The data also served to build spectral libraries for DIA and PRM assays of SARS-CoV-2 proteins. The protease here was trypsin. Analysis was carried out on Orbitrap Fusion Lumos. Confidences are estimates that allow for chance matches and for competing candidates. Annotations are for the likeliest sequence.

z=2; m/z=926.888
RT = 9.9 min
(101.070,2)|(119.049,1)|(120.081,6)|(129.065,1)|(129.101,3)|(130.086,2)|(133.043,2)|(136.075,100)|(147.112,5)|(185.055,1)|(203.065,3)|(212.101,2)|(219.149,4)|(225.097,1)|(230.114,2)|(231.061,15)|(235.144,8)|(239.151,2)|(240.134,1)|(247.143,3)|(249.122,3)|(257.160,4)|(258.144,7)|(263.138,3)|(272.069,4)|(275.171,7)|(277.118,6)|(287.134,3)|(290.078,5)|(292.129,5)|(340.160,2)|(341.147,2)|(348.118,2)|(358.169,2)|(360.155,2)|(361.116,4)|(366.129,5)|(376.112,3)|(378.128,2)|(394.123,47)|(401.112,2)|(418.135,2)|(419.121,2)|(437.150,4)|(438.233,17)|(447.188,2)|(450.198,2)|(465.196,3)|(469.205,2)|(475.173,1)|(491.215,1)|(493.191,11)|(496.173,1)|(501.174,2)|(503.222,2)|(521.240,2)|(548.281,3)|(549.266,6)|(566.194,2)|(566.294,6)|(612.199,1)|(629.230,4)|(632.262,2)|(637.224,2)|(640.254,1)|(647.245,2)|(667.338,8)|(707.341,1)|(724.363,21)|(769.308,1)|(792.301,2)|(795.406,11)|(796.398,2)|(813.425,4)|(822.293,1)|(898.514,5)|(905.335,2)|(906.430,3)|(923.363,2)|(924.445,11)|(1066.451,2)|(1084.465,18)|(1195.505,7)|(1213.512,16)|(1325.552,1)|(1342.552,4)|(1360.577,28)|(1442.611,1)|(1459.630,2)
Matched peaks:
immonium Q 101.07
immonium F 120.08
AG internal 129.07
y1-H2O+ 129.10
y1-NH3+ 130.09
immonium C(cam) 133.04
immonium Y 136.08
y1+ 147.11
a2+ 203.07
TQ-H2O internal 212.10
VF-CO internal 219.15
TQ internal 230.11
b2+ 231.06
YV-CO internal 235.14
VF internal 247.14
FE-CO internal 249.12
y2-H2O+ 257.16
y2-NH3+ 258.14
YV internal 263.14
EC(+57.02)-H2O internal 272.07
y2+ 275.17
FE internal 277.12
GTQ internal 287.13
EC(+57.02) internal 290.08
QY internal 292.13
AGTQ internal 358.17
C(+57.02)EA internal 361.12
a3+ 366.13
b3-H2O+ 376.11
b3+ 394.12
EC(+57.02)E-H2O internal 401.11
C(+57.02)EAG internal 418.14
EC(+57.02)E internal 419.12
FEC(+57.02) internal 437.15
y3+ 438.23
GTQY internal 450.20
a4+ 465.20
b4+ 493.19
y4-H2O+ 548.28
y4-NH3+ 549.27
FEC(+57.02)E internal 566.19
y4+ 566.29
b5+ 640.25
y5+ 667.34
y6-NH3+ 707.34
y6+ 724.36
b6+ 769.31
y7+ 795.41
y8-H2O+ 906.43
y8+ 924.45
y9-H2O+ 1066.45
y9+ 1084.47
y10-H2O+ 1195.51
y10+ 1213.51
y11-H2O+ 1342.55
y11+ 1360.58
y12-NH3+ 1442.61
y12+ 1459.63
Potential peptides:
1. DDYVFEC(+57.02)EAGTQYQK (prob. 99%)
Molecular formula: C80H113N19O30S; Explained intensity: 88%; Cleavages seen: 13 of 14; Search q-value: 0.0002